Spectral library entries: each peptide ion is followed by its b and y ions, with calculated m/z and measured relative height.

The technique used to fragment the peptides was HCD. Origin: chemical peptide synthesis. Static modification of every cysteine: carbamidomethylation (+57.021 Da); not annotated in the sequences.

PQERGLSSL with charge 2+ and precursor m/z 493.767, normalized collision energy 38
    mz 889.474 intens 100 "y8"
    mz 132.102 intens 64 "y1"
    mz 761.415 intens 53 "y7"
    mz 219.134 intens 38 "y2"
    mz 226.119 intens 25 "b2"
    mz 681.368 intens 23 "b6"
    mz 768.400 intens 23 "b7"
    mz 632.373 intens 17 "y6"
    mz 568.284 intens 15 "b5"
    mz 855.432 intens 14 "b8"
    mz 384.704 intens 12 "b7(2+)"
    mz 341.188 intens 10 "b6(2+)"
    mz 511.262 intens 10 "b4"
    mz 256.135 intens 7 "b4(2+)"
    mz 284.646 intens 6 "b5(2+)"
    mz 355.161 intens 4 "b3"
    mz 428.220 intens 4 "b8(2+)"
    mz 306.166 intens 3 "y3"

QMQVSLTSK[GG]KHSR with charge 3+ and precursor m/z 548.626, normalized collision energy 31
    mz 579.323 intens 100 "y9(2+)"
    mz 628.857 intens 53 "y10(2+)"
    mz 692.886 intens 35 "y11(2+)"
    mz 758.407 intens 29 "y12(2+)"
    mz 479.265 intens 25 "y7(2+)"
    mz 535.807 intens 17 "y8(2+)"
    mz 399.210 intens 15 "y3"
    mz 527.305 intens 10 "y4"
    mz 260.106 intens 8 "b2"
    mz 262.151 intens 8 "y2"
    mz 428.741 intens 8 "y6(2+)"
    mz 856.475 intens 7 "y6"
    mz 957.522 intens 7 "y7"
    mz 175.119 intens 5 "y1"
    mz 385.225 intens 4 "y5(2+)"
    mz 1157.639 intens 4 "y9"
    mz 388.165 intens 3 "b3"

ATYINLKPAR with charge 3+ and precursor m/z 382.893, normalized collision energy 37
    mz 343.209 intens 100 "y3"
    mz 698.431 intens 70 "y6"
    mz 471.304 intens 49 "y4"
    mz 175.119 intens 47 "y1"
    mz 584.388 intens 37 "y5"
    mz 811.515 intens 16 "y7"
    mz 349.719 intens 15 "y6(2+)"
    mz 173.092 intens 12 "b2"
    mz 406.261 intens 7 "y7(2+)"
    mz 246.156 intens 6 "y2"
    mz 292.698 intens 3 "y5(2+)"
    mz 172.108 intens 2 "y3(2+)"
    mz 236.156 intens 2 "y4(2+)"
    mz 487.793 intens 1 "y8(2+)"

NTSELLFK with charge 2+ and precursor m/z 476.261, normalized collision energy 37
    mz 294.181 intens 100 "y2"
    mz 147.113 intens 54 "y1"
    mz 407.265 intens 36 "y3"
    mz 520.349 intens 26 "y4"
    mz 736.424 intens 22 "y6"
    mz 216.098 intens 17 "b2"
    mz 649.392 intens 17 "y5"
    mz 837.472 intens 3 "y7"